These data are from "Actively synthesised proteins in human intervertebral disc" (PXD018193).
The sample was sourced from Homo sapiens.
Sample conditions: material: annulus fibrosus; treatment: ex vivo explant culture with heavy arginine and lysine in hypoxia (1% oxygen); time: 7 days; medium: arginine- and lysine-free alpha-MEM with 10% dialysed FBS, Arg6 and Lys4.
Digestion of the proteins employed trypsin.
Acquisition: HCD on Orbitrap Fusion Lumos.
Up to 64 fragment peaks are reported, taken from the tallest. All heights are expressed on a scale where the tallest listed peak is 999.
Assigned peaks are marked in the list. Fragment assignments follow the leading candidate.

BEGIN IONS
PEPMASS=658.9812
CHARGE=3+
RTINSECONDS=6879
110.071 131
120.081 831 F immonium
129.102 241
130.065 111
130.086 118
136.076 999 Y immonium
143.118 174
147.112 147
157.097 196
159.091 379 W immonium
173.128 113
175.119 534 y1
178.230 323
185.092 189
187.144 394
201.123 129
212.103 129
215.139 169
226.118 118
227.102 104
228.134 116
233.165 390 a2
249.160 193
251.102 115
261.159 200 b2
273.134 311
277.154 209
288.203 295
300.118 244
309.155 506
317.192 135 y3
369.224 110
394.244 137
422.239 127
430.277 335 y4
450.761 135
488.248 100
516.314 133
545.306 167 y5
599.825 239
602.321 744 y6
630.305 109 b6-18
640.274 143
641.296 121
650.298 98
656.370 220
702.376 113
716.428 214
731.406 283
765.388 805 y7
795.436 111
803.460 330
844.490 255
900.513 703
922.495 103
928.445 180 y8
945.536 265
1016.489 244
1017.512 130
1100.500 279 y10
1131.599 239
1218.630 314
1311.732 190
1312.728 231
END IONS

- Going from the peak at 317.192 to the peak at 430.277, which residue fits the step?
  The gap equals 113.085 and corresponds to leucine or isoleucine (L/I), which has a residue mass of 113.084.

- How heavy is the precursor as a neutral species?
  1973.922 Da, found by subtracting 1.00728 from the m/z and multiplying the difference by 3.

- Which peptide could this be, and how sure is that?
    LFWGGSVQGDYYGDLAAR (prob. 0.99)

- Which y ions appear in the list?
  y1, y3, y4, y5, y6, y7, y8 and y10.

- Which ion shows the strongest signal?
  The annotation at m/z 136.076 is Y immonium, which stands for the immonium ion of tyrosine.

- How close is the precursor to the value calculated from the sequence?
  Error -2.7 ppm vs. calculated m/z 658.9830.

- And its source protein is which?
  Melanoma-derived growth regulatory protein (MIA, Q16674), residues 82 to 99.